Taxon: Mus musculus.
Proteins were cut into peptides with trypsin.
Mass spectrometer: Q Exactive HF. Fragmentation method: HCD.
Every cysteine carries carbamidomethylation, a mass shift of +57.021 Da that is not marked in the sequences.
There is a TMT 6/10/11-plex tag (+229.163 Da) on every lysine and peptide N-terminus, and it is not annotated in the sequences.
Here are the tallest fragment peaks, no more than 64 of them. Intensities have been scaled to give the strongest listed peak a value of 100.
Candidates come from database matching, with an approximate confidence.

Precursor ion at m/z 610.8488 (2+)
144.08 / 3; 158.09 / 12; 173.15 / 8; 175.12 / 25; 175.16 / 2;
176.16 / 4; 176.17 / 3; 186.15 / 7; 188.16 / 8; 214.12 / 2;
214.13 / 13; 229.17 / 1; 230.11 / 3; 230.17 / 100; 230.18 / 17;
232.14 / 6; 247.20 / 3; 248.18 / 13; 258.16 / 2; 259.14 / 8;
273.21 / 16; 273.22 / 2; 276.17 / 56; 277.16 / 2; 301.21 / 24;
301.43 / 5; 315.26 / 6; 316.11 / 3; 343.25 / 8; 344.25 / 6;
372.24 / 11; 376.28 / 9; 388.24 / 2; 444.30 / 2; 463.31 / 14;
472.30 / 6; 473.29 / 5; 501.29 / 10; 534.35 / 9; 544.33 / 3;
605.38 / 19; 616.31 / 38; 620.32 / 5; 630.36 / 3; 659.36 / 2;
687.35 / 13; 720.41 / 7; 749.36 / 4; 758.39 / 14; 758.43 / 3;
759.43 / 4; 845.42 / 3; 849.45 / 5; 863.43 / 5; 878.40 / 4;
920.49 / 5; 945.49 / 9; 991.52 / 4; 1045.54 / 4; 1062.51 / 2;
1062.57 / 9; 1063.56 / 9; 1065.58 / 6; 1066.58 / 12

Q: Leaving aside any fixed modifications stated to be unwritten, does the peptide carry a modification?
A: No modification to report.

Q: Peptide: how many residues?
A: A total of 8 residues.

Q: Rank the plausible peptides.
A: AAEDAASK
Probability: 99%

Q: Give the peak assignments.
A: int AAS (230.11), cleaved tag (230.17), a1 (273.21), b1 (301.21), int AED (316.11), a2 (344.25), b2 (372.24), y1 (376.28), y2 (463.31), a3 (473.29), b3 (501.29), y3 (534.35), y4 (605.38), b4 (616.31), a5 (659.36), b5 (687.35), y5 (720.41), b6 (758.39), b7 (845.42), y6 (849.45), y7 (920.49)

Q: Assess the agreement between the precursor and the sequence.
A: The theoretical m/z is 610.8480, which gives an error of +1.3 ppm.